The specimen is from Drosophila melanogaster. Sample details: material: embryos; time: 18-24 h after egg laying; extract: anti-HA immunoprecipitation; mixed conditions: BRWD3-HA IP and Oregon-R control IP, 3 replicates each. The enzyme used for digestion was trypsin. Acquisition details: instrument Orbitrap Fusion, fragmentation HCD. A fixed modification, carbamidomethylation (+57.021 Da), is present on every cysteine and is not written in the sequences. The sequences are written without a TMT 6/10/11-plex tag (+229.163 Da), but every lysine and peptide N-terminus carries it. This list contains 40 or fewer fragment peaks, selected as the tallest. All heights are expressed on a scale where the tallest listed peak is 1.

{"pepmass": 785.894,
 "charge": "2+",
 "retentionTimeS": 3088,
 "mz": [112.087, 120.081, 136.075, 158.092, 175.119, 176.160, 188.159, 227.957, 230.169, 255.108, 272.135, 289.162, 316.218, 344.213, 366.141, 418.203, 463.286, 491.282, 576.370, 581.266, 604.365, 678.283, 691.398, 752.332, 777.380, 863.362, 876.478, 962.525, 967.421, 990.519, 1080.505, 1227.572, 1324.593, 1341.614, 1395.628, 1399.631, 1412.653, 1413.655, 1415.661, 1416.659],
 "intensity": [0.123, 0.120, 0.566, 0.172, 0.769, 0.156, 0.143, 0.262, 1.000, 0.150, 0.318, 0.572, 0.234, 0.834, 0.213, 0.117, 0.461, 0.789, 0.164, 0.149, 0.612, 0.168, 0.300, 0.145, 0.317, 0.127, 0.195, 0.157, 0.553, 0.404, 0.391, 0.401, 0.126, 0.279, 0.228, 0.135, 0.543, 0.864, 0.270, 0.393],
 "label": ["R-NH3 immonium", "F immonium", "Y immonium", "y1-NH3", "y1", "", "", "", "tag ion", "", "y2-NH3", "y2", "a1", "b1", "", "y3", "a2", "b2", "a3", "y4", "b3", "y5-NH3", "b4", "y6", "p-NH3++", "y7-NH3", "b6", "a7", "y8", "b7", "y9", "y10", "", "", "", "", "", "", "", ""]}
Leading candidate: NFISQGNYENR
Probability correct: 99%
Modifications: only the fixed ones | Calculated monoisotopic mass: 1569.7739 Da | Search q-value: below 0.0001 | Protein: V-type proton ATPase subunit B (Vha55, P31409) | Taxon: Drosophila melanogaster | Stretches of unproven order: none